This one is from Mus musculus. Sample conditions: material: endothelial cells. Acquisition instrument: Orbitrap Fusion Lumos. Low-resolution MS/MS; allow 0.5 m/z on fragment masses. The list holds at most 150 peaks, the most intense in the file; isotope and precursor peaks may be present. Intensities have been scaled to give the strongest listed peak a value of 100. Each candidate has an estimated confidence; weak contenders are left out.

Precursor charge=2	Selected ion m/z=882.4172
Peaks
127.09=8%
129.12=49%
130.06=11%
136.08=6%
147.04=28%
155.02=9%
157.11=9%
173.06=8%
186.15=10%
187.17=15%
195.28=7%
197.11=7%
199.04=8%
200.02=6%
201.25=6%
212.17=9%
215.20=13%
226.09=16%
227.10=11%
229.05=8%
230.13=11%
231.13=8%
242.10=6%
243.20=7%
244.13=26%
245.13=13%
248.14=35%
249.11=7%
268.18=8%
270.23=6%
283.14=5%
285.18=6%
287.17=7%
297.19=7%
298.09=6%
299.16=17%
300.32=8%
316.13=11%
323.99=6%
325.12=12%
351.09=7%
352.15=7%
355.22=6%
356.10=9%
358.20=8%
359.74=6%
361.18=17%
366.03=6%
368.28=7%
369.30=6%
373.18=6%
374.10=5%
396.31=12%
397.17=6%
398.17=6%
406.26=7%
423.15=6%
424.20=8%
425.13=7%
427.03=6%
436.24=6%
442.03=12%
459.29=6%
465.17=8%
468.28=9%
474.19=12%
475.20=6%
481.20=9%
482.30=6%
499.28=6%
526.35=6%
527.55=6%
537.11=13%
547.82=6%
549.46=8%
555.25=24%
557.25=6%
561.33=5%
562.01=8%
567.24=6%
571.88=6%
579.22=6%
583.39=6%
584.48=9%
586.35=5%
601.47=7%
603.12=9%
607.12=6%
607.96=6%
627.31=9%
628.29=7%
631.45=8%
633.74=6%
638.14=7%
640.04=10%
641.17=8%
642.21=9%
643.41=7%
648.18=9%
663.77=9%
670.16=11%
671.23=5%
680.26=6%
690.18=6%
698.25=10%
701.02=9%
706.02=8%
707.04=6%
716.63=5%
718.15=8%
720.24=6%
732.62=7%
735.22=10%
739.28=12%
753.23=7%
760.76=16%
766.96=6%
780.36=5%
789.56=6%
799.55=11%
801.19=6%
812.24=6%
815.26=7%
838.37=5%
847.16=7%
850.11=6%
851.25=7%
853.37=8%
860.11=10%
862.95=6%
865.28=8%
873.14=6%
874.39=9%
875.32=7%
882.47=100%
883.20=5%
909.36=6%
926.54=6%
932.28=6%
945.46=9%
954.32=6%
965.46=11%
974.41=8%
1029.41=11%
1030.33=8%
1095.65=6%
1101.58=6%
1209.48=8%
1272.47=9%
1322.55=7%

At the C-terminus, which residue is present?
Lysine, symbol K.

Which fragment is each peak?
129.12 y(1)-H2O; 248.14 y(2); 147.04 y(1); 555.25 b(5); 361.18 y(3); 474.19 y(4); 230.13 y(2)-H2O; 670.16 b(6); 965.46 y(9); 1029.41 b(9); 1272.47 b(12)-H2O; 642.21 a(6); 199.04 b(2); 424.20 b(4)-H2O; 1030.33 b(9) M+1; 1209.48 y(11); 1322.55 y(12); 561.33 y(5); 671.23 b(6) M+1

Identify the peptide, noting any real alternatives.
(-17.03)-QSDKLDEDDSSSLLTK - 99%

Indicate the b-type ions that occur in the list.
b2, b5, b6 and b9.